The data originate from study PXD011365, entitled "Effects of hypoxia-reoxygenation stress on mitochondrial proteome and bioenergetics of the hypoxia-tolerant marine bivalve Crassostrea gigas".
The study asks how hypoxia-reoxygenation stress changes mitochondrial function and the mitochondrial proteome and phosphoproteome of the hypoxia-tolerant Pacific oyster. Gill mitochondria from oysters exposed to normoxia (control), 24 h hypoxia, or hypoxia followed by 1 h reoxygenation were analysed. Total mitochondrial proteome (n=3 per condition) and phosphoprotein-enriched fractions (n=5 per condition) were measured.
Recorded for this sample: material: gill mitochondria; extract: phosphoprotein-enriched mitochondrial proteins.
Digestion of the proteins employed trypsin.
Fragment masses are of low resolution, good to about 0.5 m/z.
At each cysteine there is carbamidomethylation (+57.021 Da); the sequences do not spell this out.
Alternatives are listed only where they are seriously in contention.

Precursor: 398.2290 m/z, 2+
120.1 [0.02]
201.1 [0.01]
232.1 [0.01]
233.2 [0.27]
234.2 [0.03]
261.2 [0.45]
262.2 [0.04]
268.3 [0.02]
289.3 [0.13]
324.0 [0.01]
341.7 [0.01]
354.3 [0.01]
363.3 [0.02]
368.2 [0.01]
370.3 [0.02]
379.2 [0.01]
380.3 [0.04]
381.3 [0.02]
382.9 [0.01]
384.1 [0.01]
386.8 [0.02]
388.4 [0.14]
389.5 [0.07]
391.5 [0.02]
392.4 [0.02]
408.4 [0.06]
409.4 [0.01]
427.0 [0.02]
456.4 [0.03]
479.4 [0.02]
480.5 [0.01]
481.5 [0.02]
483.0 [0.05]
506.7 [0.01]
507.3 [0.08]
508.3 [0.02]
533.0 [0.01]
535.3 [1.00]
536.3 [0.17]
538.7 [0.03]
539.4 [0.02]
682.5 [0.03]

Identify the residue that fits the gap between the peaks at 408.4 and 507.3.
A gap of 98.9 fits valine (V), residue mass 99.1.

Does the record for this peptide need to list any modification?
None.

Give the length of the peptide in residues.
It has 7 residues.

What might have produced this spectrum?
1. LFFVGGR - 99%

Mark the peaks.
m/z 535.3: y5
m/z 261.2: b2
m/z 233.2: a2
m/z 536.3: y5 iso1
m/z 388.4: y4
m/z 289.3: y3
m/z 507.3: b4
m/z 408.4: b3
m/z 380.3: a3
m/z 682.5: y6
m/z 268.3: y5(2+)
m/z 120.1: Imm-F
m/z 479.4: a4
m/z 370.3: y4-18
m/z 508.3: b4 iso1
m/z 409.4: b3 iso1

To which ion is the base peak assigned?
For m/z 535.3, the assignment is y5: the last 5 residues (FVGGR), charge 1+.

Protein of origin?
Large neutral amino acids transporter small subunit 2 (CGI_10026750, K1RCM5), residues 335 to 341; the same sequence is also encoded elsewhere (other genes: 1).

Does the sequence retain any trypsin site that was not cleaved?
Missed cleavages: none.